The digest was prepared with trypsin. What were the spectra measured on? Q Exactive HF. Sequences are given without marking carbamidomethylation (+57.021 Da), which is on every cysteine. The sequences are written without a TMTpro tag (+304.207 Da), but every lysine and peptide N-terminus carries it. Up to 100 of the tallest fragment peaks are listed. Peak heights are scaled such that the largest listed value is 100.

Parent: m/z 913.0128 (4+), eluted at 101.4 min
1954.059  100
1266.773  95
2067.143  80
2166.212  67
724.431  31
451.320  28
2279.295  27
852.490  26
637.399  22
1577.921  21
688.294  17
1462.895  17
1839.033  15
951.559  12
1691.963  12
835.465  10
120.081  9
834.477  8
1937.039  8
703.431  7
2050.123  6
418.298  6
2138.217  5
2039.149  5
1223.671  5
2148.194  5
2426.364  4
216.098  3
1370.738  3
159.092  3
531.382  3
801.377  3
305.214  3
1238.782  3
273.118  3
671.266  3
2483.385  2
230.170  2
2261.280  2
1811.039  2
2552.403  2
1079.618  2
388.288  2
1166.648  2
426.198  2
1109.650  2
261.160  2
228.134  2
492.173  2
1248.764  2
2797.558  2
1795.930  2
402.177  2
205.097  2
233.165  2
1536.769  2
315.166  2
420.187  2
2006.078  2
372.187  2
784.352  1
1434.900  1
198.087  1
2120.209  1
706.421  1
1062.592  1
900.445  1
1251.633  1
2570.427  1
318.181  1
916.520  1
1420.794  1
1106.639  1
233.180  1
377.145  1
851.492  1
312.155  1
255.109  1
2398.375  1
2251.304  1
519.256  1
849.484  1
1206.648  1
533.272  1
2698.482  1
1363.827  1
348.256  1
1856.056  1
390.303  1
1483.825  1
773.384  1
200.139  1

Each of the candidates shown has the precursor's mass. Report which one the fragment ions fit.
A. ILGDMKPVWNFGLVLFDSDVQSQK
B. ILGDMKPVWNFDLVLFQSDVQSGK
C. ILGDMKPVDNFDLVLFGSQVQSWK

C, namely ILGDMKPVDNFDLVLFGSQVQSWK. Number of matched b and y ions: 8 for A, 9 for B and 29 for C.

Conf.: confident
Fragment annotation: [(120.081, "F immonium"), (159.092, "W immonium"), (198.087, "int SQ-H2O"), (200.139, "int QV-CO"), (205.097, "int FG"), (216.098, "int SQ"), (228.134, "int QV"), (233.165, "int LF-CO"), (255.109, "int GSQ-H2O"), (261.160, "int LF"), (273.118, "int GSQ"), (305.214, "intact tag"), (312.155, "int PVD"), (315.166, "int SQV"), (318.181, "int LFG"), (372.187, "int GSQV"), (377.145, "int DNF"), (390.303, "a1"), (402.177, "int QSW"), (418.298, "b1"), (420.187, "int FGSQ"), (426.198, "int PVDN"), (451.320, "y1"), (492.173, "int DNFD"), (531.382, "b2"), (637.399, "y2"), (688.294, "int PVDNFD"), (703.431, "b4"), (706.421, "y3-H2O"), (724.431, "y3"), (834.477, "b5"), (835.465, "y4-NH3"), (852.490, "y4"), (951.559, "y5"), (1062.592, "y6-NH3"), (1079.618, "y6"), (1166.648, "y7"), (1206.648, "y8-NH3"), (1223.671, "y8"), (1238.782, "a6"), (1248.764, "b6-H2O"), (1266.773, "b6"), (1363.827, "b7"), (1370.738, "y9"), (1434.900, "a8"), (1462.895, "b8"), (1483.825, "y10"), (1577.921, "b9"), (1691.963, "b10"), (1811.039, "a11"), (1839.033, "b11"), (1937.039, "b12-NH3"), (1954.059, "b12"), (2039.149, "a13"), (2050.123, "b13-NH3"), (2067.143, "b13"), (2138.217, "a14"), (2148.194, "b14-H2O"), (2166.212, "b14"), (2251.304, "a15"), (2261.280, "b15-H2O"), (2279.295, "b15"), (2398.375, "a16"), (2426.364, "b16"), (2483.385, "b17"), (2552.403, "b18-H2O"), (2570.427, "b18"), (2698.482, "b19"), (2797.558, "b20")]